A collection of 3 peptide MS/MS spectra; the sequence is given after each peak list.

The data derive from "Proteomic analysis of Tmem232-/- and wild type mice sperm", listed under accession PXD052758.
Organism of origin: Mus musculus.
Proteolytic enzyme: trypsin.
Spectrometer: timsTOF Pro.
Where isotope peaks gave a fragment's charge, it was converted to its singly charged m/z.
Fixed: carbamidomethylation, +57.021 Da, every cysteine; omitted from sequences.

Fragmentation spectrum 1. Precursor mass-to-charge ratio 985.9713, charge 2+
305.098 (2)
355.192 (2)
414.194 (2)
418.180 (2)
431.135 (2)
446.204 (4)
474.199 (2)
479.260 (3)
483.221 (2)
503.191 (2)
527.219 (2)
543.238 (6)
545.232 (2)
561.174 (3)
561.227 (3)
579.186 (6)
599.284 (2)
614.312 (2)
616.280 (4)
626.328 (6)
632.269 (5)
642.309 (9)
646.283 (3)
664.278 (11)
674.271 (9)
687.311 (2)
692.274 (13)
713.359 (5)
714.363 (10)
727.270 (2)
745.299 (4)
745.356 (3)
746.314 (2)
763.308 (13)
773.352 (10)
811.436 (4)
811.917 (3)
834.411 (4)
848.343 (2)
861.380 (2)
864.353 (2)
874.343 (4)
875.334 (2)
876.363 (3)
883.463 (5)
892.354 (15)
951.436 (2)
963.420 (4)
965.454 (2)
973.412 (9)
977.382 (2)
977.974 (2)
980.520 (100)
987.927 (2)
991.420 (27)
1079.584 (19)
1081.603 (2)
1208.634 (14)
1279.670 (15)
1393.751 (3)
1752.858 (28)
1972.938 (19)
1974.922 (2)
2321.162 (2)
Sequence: SMMNGGLAEVPGLSFNFAK isolated at M+1
P(correct): 90%
Could also be: none in contention
Mods: none
Theoretical neutral mass: 1968.9438 Da
Bonds covered: 8 of 18
Observed mass: 1969.928 Da (M+1 peak)
Order not shown by the fragments: S1-L7, G12-L13, N16-K19
Ion assignments:
305.098 (2) (?)
355.192 (2) (?)
414.194 (2) (?)
418.180 (2) (?)
431.135 (2) (?)
446.204 (4) (?)
474.199 (2) (?)
479.260 (3) (y4)
483.221 (2) (?)
503.191 (2) (?)
527.219 (2) (?)
543.238 (6) (?)
545.232 (2) (?)
561.174 (3) (b6-NH3)
561.227 (3) (?)
579.186 (6) (?)
599.284 (2) (?)
614.312 (2) (?)
616.280 (4) (?)
626.328 (6) (y5)
632.269 (5) (?)
642.309 (9) (?)
646.283 (3) (?)
664.278 (11) (?)
674.271 (9) (?)
687.311 (2) (?)
692.274 (13) (?)
713.359 (5) (y6)
714.363 (10) (y6 isotope)
727.270 (2) (?)
745.299 (4) (b8-NH3)
745.356 (3) (?)
746.314 (2) (?)
763.308 (13) (?)
773.352 (10) (?)
811.436 (4) (?)
811.917 (3) (?)
834.411 (4) (?)
848.343 (2) (?)
861.380 (2) (?)
864.353 (2) (?)
874.343 (4) (b9-NH3)
875.334 (2) (?)
876.363 (3) (?)
883.463 (5) (y8)
892.354 (15) (?)
951.436 (2) (?)
963.420 (4) (?)
965.454 (2) (?)
973.412 (9) (b10-NH3)
977.382 (2) (?)
977.974 (2) (?)
980.520 (100) (y9)
987.927 (2) (?)
991.420 (27) (?)
1079.584 (19) (y10)
1081.603 (2) (?)
1208.634 (14) (y11)
1279.670 (15) (y12)
1393.751 (3) (?)
1752.858 (28) (?)
1972.938 (19) (?)
1974.922 (2) (?)
2321.162 (2) (?)

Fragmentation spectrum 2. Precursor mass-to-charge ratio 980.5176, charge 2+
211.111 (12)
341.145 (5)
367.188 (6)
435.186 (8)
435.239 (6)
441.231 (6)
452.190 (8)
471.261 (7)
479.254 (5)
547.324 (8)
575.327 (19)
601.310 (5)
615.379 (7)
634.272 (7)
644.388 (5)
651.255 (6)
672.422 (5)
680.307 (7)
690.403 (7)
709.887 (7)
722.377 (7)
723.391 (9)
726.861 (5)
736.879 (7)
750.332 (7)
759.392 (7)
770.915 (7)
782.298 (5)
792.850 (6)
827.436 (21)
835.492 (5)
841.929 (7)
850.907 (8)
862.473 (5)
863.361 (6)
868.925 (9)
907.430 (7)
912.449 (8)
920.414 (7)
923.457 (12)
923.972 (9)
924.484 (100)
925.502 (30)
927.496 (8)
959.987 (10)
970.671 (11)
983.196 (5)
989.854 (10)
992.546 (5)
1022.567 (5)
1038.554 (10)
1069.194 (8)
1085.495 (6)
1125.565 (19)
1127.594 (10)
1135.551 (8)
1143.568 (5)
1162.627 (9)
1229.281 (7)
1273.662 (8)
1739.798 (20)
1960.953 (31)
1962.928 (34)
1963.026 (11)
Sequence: LISNFLFSNPPPAQTSAR
P(correct): 90%
Could also be: none in contention
Mods: none
Theoretical neutral mass: 1959.0214 Da
Bonds covered: 5 of 17
Observed mass: 1959.021 Da
Order not shown by the fragments: I2-F5, L6-F7, S8-N9, P11-R18
Ion assignments:
211.111 (12) (?)
341.145 (5) (?)
367.188 (6) (?)
435.186 (8) (?)
435.239 (6) (?)
441.231 (6) (?)
452.190 (8) (?)
471.261 (7) (?)
479.254 (5) (?)
547.324 (8) (a5)
575.327 (19) (b5)
601.310 (5) (?)
615.379 (7) (?)
634.272 (7) (?)
644.388 (5) (?)
651.255 (6) (?)
672.422 (5) (?)
680.307 (7) (?)
690.403 (7) (?)
709.887 (7) (?)
722.377 (7) (?)
723.391 (9) (?)
726.861 (5) (?)
736.879 (7) (?)
750.332 (7) (?)
759.392 (7) (?)
770.915 (7) (?)
782.298 (5) (?)
792.850 (6) (?)
827.436 (21) (y8)
835.492 (5) (?)
841.929 (7) (?)
850.907 (8) (?)
862.473 (5) (?)
863.361 (6) (?)
868.925 (9) (?)
907.430 (7) (?)
912.449 (8) (?)
920.414 (7) (?)
923.457 (12) (?)
923.972 (9) (y17++)
924.484 (100) (y9)
925.502 (30) (?)
927.496 (8) (?)
959.987 (10) (?)
970.671 (11) (?)
983.196 (5) (?)
989.854 (10) (?)
992.546 (5) (?)
1022.567 (5) (?)
1038.554 (10) (?)
1069.194 (8) (?)
1085.495 (6) (?)
1125.565 (19) (y11)
1127.594 (10) (?)
1135.551 (8) (?)
1143.568 (5) (?)
1162.627 (9) (?)
1229.281 (7) (?)
1273.662 (8) (?)
1739.798 (20) (?)
1960.953 (31) (?)
1962.928 (34) (?)
1963.026 (11) (?)

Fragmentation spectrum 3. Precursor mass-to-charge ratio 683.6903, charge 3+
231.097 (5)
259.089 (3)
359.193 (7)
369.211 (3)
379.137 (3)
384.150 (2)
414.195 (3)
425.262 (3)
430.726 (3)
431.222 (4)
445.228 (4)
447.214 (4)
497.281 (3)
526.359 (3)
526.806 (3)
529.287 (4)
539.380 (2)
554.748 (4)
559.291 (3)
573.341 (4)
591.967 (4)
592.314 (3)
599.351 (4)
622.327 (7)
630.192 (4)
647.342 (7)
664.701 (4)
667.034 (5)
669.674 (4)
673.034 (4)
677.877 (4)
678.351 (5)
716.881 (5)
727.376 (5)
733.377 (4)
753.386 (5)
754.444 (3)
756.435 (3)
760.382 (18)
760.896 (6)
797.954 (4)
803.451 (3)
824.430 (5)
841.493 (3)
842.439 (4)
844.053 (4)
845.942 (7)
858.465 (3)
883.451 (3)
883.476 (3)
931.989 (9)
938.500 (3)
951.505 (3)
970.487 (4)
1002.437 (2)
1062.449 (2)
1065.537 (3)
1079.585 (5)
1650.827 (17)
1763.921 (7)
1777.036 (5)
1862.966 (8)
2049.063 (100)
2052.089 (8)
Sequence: SVVLMSHLGRPDGIPMPDK
P(correct): 90%
Could also be: none in contention
Mods: none
Theoretical neutral mass: 2048.0547 Da
Bonds covered: 6 of 18
Observed mass: 2048.049 Da
Order not shown by the fragments: S1-V2, H7-M16, P17-K19
Ion assignments:
231.097 (5) (?)
259.089 (3) (?)
359.193 (7) (y3)
369.211 (3) (?)
379.137 (3) (?)
384.150 (2) (?)
414.195 (3) (?)
425.262 (3) (?)
430.726 (3) (?)
431.222 (4) (?)
445.228 (4) (?)
447.214 (4) (?)
497.281 (3) (?)
526.359 (3) (?)
526.806 (3) (?)
529.287 (4) (?)
539.380 (2) (?)
554.748 (4) (?)
559.291 (3) (?)
573.341 (4) (?)
591.967 (4) (?)
592.314 (3) (?)
599.351 (4) (?)
622.327 (7) (?)
630.192 (4) (?)
647.342 (7) (?)
664.701 (4) (?)
667.034 (5) (?)
669.674 (4) (?)
673.034 (4) (?)
677.877 (4) (?)
678.351 (5) (?)
716.881 (5) (y13++)
727.376 (5) (?)
733.377 (4) (?)
753.386 (5) (?)
754.444 (3) (?)
756.435 (3) (?)
760.382 (18) (y14++)
760.896 (6) (?)
797.954 (4) (?)
803.451 (3) (?)
824.430 (5) (?)
841.493 (3) (?)
842.439 (4) (?)
844.053 (4) (?)
845.942 (7) (b16++)
858.465 (3) (?)
883.451 (3) (?)
883.476 (3) (?)
931.989 (9) (y17++)
938.500 (3) (?)
951.505 (3) (?)
970.487 (4) (?)
1002.437 (2) (?)
1062.449 (2) (?)
1065.537 (3) (?)
1079.585 (5) (?)
1650.827 (17) (y15)
1763.921 (7) (y16)
1777.036 (5) (?)
1862.966 (8) (y17)
2049.063 (100) (p)
2052.089 (8) (?)